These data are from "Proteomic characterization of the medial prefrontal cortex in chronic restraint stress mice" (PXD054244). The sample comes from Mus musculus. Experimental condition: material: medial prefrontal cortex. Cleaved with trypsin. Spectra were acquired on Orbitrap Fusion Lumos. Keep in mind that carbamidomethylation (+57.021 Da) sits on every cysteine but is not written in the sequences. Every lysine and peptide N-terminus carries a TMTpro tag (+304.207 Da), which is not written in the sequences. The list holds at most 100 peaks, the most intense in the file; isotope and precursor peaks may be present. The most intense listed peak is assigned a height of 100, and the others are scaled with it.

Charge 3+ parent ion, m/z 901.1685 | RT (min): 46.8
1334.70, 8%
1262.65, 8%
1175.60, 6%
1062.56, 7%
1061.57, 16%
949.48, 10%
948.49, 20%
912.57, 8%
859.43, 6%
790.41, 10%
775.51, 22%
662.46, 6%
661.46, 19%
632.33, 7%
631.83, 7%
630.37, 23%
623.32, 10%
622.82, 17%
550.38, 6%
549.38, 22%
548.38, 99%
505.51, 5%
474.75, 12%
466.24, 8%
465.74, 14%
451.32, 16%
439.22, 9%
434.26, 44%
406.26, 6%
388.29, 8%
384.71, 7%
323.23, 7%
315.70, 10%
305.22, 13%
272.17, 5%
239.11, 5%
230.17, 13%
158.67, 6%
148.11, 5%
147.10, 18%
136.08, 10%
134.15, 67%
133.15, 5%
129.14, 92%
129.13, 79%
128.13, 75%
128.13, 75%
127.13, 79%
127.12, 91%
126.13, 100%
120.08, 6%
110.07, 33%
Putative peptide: EPVCSALNSAILETHNLPK - 0.99
Mods: only the fixed ones
Error: +2.6 ppm
Explained intensity: 83%
Cleavages seen: 12 of 18
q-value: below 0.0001
Source protein: Ran-binding protein 9 (Ranbp9, P69566)
Protein positions: 599-617
Order not fixed by the main ion series: P2-V3, S5-A6, A10-T14
Marked peaks:
  110.07 immonium H
  126.13 tag reporter
  127.12 tag reporter
  127.13 tag reporter
  128.13 tag reporter
  128.13 tag reporter
  129.13 tag reporter
  129.14 tag reporter
  133.15 tag reporter
  134.15 tag reporter
  239.11 int. TH
  305.22 intact tag
  406.26 a_1
  434.26 b_1
  451.32 y_1
  548.38 y_2
  549.38 y_2 iso1
  550.38 y_2 iso2
  630.37 b_3
  661.46 y_3
  662.46 y_3 iso1
  775.51 y_4
  790.41 b_4
  859.43 b_5-H2O
  912.57 y_5
  948.49 b_6
  1061.57 b_7
  1175.60 b_8
  1262.65 b_9